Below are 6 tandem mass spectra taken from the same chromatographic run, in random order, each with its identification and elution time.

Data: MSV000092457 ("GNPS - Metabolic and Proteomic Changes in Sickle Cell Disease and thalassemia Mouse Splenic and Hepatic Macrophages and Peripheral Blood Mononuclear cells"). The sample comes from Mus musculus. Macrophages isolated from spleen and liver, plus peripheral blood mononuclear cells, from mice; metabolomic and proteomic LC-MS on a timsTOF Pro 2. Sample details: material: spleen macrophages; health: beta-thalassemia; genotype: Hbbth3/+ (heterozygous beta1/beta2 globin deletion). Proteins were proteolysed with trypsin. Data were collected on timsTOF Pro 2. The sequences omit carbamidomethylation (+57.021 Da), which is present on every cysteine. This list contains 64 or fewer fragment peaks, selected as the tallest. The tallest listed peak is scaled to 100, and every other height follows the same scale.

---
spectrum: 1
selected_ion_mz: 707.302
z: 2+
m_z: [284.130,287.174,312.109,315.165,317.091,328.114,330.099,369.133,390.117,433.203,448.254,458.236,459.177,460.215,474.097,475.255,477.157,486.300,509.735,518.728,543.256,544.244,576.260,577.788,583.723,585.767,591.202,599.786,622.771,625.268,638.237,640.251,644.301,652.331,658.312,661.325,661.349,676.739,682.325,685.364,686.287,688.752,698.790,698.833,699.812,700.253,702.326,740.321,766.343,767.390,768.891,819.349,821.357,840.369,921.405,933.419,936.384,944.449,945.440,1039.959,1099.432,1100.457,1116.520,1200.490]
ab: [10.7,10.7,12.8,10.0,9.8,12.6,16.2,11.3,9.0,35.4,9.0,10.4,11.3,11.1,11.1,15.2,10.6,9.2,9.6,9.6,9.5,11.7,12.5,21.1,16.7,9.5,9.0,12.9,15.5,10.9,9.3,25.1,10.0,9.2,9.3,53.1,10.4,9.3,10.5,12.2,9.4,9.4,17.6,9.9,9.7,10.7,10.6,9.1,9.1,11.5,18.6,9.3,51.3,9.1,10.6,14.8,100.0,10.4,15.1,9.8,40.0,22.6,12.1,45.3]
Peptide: VNTYDCGENVSR
Est. probability: 99%
Other candidates: n/a
Peak annotations: 287.17 (a3) | 315.17 (b3) | 458.24 (y4-NH3) | 460.22 (b4-H2O) | 475.26 (y4) | 644.30 (y6-NH3) | 661.33 (y6) | 698.79 (prec-NH3++) | 821.36 (y7) | 936.38 (y8) | 1099.43 (y9) | 1200.49 (y10)
tR = 11.7 min

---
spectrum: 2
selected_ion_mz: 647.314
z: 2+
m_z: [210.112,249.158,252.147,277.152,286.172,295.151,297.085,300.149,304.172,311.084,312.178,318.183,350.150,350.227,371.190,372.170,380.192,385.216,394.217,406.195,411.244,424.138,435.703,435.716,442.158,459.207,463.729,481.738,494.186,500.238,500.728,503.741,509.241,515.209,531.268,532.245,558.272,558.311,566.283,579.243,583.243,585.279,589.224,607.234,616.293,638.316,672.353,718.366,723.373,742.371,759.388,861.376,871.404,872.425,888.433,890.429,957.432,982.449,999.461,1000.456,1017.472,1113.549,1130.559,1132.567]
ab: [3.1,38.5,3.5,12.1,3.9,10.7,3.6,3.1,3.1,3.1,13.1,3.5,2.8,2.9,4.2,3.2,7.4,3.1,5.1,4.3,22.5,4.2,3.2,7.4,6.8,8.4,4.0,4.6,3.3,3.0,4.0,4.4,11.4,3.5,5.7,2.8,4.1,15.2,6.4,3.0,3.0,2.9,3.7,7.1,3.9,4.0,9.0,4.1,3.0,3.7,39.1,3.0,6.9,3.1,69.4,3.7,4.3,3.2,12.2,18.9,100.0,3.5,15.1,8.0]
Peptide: YLEESNFVHR
Est. probability: 99%
Other candidates: n/a
Peak annotations: 249.16 (a2) | 277.15 (b2) | 295.15 (y2-NH3) | 312.18 (y2) | 371.19 (y6-H2O++) | 380.19 (y6++) | 394.22 (y3-NH3) | 406.20 (b3) | 411.24 (y3) | 435.72 (y7-H2O++) | 459.21 (int(LEES)) | 500.24 (y8-H2O++) | 500.73 (y8-NH3++) | 509.24 (y8++) | 558.31 (y4) | 638.32 (prec-H2O++) | 672.35 (y5) | 742.37 (y6-NH3) | 759.39 (y6) | 871.40 (y7-NH3) | 888.43 (y7) | 982.45 (b8) | 999.46 (y8-H2O) | 1000.46 (y8-NH3) | 1017.47 (y8) | 1113.55 (y9-NH3) | 1130.56 (y9)
tR = 18.2 min

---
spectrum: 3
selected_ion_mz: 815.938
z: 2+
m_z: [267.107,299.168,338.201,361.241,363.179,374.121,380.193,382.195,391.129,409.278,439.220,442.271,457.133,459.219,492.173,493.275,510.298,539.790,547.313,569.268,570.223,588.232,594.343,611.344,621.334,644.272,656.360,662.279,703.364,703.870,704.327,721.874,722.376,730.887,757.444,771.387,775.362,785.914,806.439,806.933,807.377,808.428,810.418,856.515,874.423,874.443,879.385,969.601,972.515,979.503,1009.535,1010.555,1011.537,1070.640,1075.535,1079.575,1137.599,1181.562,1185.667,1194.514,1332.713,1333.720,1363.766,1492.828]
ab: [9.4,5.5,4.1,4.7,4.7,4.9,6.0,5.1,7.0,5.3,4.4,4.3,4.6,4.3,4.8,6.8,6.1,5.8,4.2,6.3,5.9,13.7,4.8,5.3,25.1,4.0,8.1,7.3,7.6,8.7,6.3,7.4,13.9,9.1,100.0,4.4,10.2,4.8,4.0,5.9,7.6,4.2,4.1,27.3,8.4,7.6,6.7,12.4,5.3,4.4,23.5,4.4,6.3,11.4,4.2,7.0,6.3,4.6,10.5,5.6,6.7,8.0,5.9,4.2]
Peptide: AVQM[Oxidation]DTLVPLGELTK
Est. probability: 99%
Other candidates: n/a
Peak annotations: 299.17 (b3) | 361.24 (y3) | 391.13 (int(QM[Oxidation]D)) | 492.17 (int(QM[Oxidation]DT)) | 547.31 (y5) | 644.27 (b6-H2O) | 662.28 (b6) | 721.87 (y13-H2O++) | 722.38 (y13-NH3++) | 730.89 (y13++) | 757.44 (y7) | 775.36 (b7) | 806.93 (prec-H2O++) | 856.52 (y8) | 874.44 (b8) | 969.60 (y9) | 1070.64 (y10) | 1185.67 (y11) | 1332.71 (y12) | 1333.72 (y12 M+1)
Looks chimeric with: HELLQPFNVLYEK/2 at m/z 815.44, with 267.11 (b2) | 380.19 (b3) | 439.22 (y3) | 493.28 (b4) | 621.33 (b5) | 979.50 (b8) | 1009.54 (y8) | 1137.60 (y9) | 1363.77 (y11)
tR = 32.3 min

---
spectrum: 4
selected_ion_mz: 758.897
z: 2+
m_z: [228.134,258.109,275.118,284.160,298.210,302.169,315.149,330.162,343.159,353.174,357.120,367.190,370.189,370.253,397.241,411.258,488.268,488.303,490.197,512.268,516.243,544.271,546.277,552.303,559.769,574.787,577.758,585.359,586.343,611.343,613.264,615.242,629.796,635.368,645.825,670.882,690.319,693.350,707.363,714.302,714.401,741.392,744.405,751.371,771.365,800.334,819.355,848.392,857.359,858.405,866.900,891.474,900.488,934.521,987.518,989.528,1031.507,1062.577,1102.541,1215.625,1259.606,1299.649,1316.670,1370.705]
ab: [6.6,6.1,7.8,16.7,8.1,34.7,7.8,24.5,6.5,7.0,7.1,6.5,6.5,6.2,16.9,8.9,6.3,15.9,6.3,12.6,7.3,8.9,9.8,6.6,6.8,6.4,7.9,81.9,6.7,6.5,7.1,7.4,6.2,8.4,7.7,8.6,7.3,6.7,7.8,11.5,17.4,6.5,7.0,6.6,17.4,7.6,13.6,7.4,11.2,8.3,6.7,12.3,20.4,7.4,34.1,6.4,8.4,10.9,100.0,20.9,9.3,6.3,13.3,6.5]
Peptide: SLTLDSWEPELVK
Est. probability: 99%
Other candidates: n/a
Peak annotations: 284.16 (b3-H2O) | 302.17 (b3) | 397.24 (b4-H2O) | 488.30 (y4) | 512.27 (b5-H2O) | 585.36 (y5) | 714.40 (y6) | 900.49 (y7) | 987.52 (y8) | 1102.54 (y9) | 1215.63 (y10) | 1299.65 (y11-NH3) | 1316.67 (y11) | 1370.71 (b12)
tR = 36.0 min

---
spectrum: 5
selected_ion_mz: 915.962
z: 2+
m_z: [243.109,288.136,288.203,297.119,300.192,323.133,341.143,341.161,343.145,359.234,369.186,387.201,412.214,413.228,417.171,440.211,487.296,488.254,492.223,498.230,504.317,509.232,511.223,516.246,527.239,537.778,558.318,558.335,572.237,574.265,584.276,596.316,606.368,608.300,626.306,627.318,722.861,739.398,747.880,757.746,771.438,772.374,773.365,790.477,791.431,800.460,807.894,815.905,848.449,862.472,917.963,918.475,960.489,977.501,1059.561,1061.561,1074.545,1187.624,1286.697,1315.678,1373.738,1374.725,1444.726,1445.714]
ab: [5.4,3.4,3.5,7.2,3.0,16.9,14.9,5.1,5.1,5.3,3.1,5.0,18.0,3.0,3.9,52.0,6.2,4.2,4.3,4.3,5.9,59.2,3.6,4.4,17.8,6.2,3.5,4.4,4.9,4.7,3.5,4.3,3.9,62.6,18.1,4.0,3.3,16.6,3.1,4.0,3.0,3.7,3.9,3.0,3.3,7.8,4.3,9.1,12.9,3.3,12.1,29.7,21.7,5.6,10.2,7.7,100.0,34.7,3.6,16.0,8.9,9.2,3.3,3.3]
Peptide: VTWEGAQVCELAQALR
Est. probability: 99%
Other candidates: n/a
Peak annotations: 288.20 (y2) | 359.23 (y3) | 369.19 (b3-H2O) | 387.20 (b3) | 487.30 (y4) | 498.23 (b4-H2O) | 516.25 (b4) | 558.34 (y5) | 722.86 (y13++) | 772.37 (b7) | 800.46 (y7) | 815.91 (y14++) | 960.49 (y8) | 1059.56 (y9) | 1187.62 (y10) | 1315.68 (y12) | 1444.73 (y13)
Looks chimeric with: QTQVSVLPEGGETPLFK/2 at m/z 915.49, with 504.32 (y4) | 791.43 (y7) | 848.45 (y8) | 1074.55 (y10) | 1286.70 (y12) | 1373.74 (y13)
tR = 38.5 min

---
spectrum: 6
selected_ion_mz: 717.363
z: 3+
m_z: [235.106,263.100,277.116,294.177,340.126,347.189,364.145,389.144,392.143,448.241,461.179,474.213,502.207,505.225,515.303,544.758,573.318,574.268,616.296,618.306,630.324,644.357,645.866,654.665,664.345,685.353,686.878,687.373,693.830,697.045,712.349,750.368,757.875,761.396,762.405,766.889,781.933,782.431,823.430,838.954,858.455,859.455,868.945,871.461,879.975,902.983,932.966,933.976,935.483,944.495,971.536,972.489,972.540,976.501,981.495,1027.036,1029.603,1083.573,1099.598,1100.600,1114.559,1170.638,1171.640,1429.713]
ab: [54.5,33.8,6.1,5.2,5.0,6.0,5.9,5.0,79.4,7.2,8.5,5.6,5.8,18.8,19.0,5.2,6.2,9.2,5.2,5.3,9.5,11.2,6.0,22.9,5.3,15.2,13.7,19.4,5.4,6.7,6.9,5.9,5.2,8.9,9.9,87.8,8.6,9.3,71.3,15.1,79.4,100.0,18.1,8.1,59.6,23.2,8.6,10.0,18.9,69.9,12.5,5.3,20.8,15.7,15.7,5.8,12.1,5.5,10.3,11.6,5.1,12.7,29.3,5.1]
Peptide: DFELLCLDDTRKPVTEAK
Est. probability: 99%
Other candidates: n/a
Peak annotations: 235.11 (a2) | 263.10 (b2) | 277.12 (int(FE)) | 347.19 (y3) | 364.15 (a3) | 389.14 (int(CLD)) | 392.14 (b3) | 448.24 (y4) | 505.23 (b4) | 515.30 (y9++) | 618.31 (b5) | 630.32 (y11++) | 644.36 (y6) | 686.88 (y12++) | 757.88 (y13-H2O++) | 766.89 (y13++) | 823.43 (y14++) | 871.46 (y15-NH3++) | 879.98 (y15++) | 935.48 (y16-H2O++) | 944.50 (y16++) | 1029.60 (y9)
Looks chimeric with: TCAQLPPCFPIK/2 at m/z 716.36, with 461.18 (b4) | 664.35 (y5) | 761.40 (y6) | 858.46 (y7) | 971.54 (y8)
tR = 29.1 min